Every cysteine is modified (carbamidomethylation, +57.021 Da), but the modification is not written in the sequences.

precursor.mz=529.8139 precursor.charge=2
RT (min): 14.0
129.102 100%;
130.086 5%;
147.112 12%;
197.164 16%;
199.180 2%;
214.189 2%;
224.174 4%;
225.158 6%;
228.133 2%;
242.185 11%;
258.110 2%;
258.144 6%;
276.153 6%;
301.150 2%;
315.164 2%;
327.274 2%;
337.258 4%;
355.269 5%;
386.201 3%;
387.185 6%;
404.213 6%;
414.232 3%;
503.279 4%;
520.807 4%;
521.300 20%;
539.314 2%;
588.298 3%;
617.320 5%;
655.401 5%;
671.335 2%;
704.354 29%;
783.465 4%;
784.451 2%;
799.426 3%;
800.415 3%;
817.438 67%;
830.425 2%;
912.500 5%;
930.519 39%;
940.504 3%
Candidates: {"KLLSNVQEK": "99%"}
Chemical formula: C46H83N13O15; Calculated mass: 1057.6132 Da; Precursor mass error: +0.1 ppm; Bonds covered: 8 of 8; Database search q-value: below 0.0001; Source protein: Vitellogenin-6 (vit-6, P18948); Protein's organism: Caenorhabditis elegans; Neutral mass: 1057.613 Da; Order not shown by the fragments: none
Fragment annotation:
129.102: y1-H2O
130.086: y1-NH3
147.112: y1
214.189: a2
224.174: b2-H2O
225.158: b2-NH3
228.133: VQ internal
242.185: b2
258.144: y2-H2O
276.153: y2
301.150: SNV internal
315.164: LSN internal
327.274: a3
337.258: b3-H2O
355.269: b3
386.201: y3-H2O
387.185: y3-NH3
404.213: y3
414.232: LSNV internal
503.279: y4
520.807: precursor-H2O^2
521.300: precursor-NH3^2
539.314: b5-NH3
617.320: y5
704.354: y6
783.465: b7
799.426: y7-H2O
800.415: y7-NH3
817.438: y7
930.519: y8

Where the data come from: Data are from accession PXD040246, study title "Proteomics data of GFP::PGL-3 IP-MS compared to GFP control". The sample comes from Caenorhabditis elegans. Recorded for this sample: material: embryos; treatment: heat stress (26 °C); extract: GFP-Trap immunoprecipitation. Proteins were proteolysed with trypsin. Acquisition details: instrument Orbitrap Exploris 480, fragmentation HCD.